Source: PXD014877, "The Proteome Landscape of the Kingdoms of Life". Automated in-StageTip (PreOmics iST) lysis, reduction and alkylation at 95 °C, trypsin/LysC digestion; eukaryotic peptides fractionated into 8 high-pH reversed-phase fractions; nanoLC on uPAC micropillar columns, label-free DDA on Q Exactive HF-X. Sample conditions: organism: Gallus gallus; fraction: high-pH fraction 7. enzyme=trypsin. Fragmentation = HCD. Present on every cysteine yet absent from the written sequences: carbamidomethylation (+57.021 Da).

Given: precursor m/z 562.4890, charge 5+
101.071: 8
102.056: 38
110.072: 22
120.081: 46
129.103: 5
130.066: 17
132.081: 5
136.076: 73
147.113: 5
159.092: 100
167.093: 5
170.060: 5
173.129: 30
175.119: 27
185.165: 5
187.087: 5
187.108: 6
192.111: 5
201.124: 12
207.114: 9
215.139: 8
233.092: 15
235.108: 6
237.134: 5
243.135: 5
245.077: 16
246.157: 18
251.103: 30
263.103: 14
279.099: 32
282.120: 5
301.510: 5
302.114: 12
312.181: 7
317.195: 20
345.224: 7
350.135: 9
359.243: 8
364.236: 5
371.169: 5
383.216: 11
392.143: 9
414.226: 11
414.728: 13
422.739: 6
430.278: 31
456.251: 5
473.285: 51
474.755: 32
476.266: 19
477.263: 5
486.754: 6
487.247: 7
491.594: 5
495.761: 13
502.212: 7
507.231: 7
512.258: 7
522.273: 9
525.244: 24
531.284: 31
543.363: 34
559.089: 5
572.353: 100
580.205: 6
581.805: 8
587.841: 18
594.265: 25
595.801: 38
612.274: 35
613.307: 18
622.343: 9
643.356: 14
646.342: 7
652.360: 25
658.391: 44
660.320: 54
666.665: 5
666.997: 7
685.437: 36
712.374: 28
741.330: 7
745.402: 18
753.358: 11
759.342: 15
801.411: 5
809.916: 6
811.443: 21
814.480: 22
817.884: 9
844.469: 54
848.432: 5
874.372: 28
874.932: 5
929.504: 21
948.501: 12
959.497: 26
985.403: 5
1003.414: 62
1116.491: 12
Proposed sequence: SLQHRPSPSAEEWELIHVVTEAHR
Conf.: 0.99
Alternatives: none in contention
Modifications: none
Explained intensity: 37%
Organism: Gallus gallus
Neutral mass: 2807.409 Da
Residues the ladder does not order: S1-L2, Q3-R5, P6-S9
Labelled peaks:
| m/z | ion |
|---|---|
| 175.119 | y1 |
| 312.181 | y2 |
| 383.216 | y3 |
| 192.111 | y3 2+ |
| 512.258 | y4 |
| 613.307 | y5 |
| 712.374 | y6 |
| 811.443 | y7 |
| 948.501 | y8 |
| 474.755 | y8 2+ |
| 587.841 | y10 2+ |
| 652.360 | y11 2+ |
| 745.402 | y12 2+ |
| 809.916 | y13 2+ |
| 201.124 | b2 |
| 622.343 | b5 |
| 495.761 | b9 2+ |
| 531.284 | b10 2+ |
| 595.801 | b11 2+ |
| 660.320 | b12 2+ |
| 753.358 | b13 2+ |
| 817.884 | b14 2+ |
| 666.665 | b17 3+ |
| 643.356 | y11-H2O 2+ |
| 801.411 | y13-NH3 2+ |
| 486.754 | b9-H2O 2+ |
| 487.247 | b9-NH3 2+ |
| 522.273 | b10-H2O 2+ |
| 173.129 | a2 |
| 559.089 | prec-NH3 5+ |
| 364.236 | int. LIH |
| 101.071 | Q immonium |
| 102.056 | E immonium |
| 110.072 | H immonium |
| 159.092 | W immonium |
| 666.997 | b17 3+ isotope |
Further peaks fit a co-eluting peptide: YDWDLLAAR (2+), giving y2 246.157, b2 279.099, y3 317.195, y4 430.278, y5 543.363, b4 580.205, y6 658.391, y7 844.469, y8 959.497